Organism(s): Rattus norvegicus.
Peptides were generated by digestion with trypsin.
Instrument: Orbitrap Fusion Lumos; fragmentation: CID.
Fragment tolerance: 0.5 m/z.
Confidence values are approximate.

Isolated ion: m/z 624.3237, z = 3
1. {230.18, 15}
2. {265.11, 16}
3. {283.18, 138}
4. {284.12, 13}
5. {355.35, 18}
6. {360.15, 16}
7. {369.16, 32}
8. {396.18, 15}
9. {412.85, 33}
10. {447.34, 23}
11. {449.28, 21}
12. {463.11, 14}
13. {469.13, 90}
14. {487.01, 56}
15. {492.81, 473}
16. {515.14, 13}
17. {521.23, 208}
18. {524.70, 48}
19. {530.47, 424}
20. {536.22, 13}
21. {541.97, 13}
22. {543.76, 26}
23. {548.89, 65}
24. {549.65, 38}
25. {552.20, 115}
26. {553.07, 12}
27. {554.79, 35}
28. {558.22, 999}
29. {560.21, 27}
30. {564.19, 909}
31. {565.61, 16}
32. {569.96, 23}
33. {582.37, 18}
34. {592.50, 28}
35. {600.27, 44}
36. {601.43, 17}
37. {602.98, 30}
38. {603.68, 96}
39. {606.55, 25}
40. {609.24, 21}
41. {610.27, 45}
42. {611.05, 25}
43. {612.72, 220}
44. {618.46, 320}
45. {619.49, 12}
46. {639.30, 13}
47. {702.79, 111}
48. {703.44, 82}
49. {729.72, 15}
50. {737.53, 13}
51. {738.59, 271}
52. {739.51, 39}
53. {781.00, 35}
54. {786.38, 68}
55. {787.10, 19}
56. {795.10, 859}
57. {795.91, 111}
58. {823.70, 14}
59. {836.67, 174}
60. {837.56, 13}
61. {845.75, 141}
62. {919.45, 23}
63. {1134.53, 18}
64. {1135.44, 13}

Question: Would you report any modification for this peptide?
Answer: Yes. Modification entry: a TMT 6/10/11-plex tag on the N-terminus.

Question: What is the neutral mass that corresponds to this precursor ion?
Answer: Taking the proton mass 1.00728 off the m/z and then multiplying by 3 gives 1869.949 Da.

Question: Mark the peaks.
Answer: 283.18 (y2), 369.16 (b5++), 412.85 (b6++), 449.28 (y4-H2O), 469.13 (b12+++), 492.81 (b13+++), 530.47 (b14+++), 564.19 (b15+++), 600.27 (b4), 601.43 (b4 isotope), 610.27 (b10++), 618.46 (precursor-H2O+++), 702.79 (b12++), 738.59 (b13++), 795.10 (b14++), 836.67 (b15-H2O++), 845.75 (b15++)

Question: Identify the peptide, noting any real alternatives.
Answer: [+229.1629]-AVVTHSSGNHGQALTY
Match probability: 0.99

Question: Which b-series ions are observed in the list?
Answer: b4, b5, b6, b10, b12, b13, b14 and b15.

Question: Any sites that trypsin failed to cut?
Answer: The peptide contains none.

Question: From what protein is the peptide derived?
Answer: Serine racemase (Srr, Q76EQ0), residues 78 to 93.

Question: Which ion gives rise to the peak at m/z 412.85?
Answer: The ion at m/z 412.85 is b6++, corresponding to the first 6 residues (AVVTHS), charge 2+.